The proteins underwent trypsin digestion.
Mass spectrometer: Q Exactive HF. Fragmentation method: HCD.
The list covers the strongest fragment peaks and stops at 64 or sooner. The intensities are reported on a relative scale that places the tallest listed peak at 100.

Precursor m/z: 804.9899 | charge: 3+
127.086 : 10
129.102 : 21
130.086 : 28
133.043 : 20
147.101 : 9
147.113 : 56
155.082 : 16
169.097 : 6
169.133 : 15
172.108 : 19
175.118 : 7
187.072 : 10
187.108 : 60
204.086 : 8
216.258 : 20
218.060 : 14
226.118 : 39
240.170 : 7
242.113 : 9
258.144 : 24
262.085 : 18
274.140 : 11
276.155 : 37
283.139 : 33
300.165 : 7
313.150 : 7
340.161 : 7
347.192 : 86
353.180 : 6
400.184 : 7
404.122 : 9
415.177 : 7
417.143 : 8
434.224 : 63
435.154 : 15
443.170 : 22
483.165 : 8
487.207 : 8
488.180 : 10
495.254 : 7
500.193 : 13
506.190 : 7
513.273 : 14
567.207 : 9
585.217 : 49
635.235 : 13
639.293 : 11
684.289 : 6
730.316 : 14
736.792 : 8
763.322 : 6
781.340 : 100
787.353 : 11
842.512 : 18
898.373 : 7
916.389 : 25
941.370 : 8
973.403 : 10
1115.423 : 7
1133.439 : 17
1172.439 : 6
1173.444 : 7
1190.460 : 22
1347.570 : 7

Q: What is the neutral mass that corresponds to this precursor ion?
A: 2411.948 Da, the result of (m/z minus 1.00728) times 3.

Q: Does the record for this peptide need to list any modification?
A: Yes. To report: carbamidomethylation on C8, carbamidomethylation on C12, carbamidomethylation on C17 and trioxidation on C20.

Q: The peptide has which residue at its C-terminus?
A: K = lysine.

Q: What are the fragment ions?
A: 147.113 [y1 +K] | 276.155 [y2 +E] | 347.192 [y3 +A] | 434.224 [y4 +S] | 585.217 [y5 +C[Trioxidation]] | 684.289 [y6 +V] | 781.340 [y7 +P] | 941.370 [y8 +C[Carbamidomethyl]] | 169.097 [b2 +AP] | 226.118 [b3 +G] | 313.150 [b4 +S] | 400.184 [b5 +S] | 730.316 [b8 +LGC[Carbamidomethyl]] | 916.389 [b10 +GE] | 973.403 [b11 +G] | 1133.439 [b12 +C[Carbamidomethyl]] | 1190.460 [b13 +G] | 129.102 [y1-H2O] | 130.086 [y1-NH3] | 258.144 [y2-H2O] | 567.207 [y5-H2O] | 763.322 [y7-H2O] | 495.254 [b6-H2O] | 898.373 [b10-H2O] | 1115.423 [b12-H2O] | 1172.439 [b13-H2O] | 127.086 [PG-CO internal] | 155.082 [PG internal] | 187.072 [GE internal] | 218.060 [GC[Carbamidomethyl] internal] | 242.113 [PGS internal] | 283.139 [GPQ internal] | 340.161 [GPQG internal] | 404.122 [GC[Carbamidomethyl]GE internal] | 435.154 [PVC[Trioxidation]S internal] | 443.170 [C[Carbamidomethyl]GPQ internal] | 506.190 [PVC[Trioxidation]SA internal] | 635.235 [PVC[Trioxidation]SAE internal] | 639.293 [PQGC[Carbamidomethyl]PV internal] | 133.043 [imm C(cam)] | 1173.444 [b13-H2O iso1]

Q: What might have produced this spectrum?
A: APGSSLGC[Carbamidomethyl]GEGC[Carbamidomethyl]GPQGC[Carbamidomethyl]PVC[Trioxidation]SAEK (confidence 0.90)

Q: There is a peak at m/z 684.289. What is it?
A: The identity of the m/z 684.289 peak is y6: the last 6 residues (VCSAEK), charge 1+.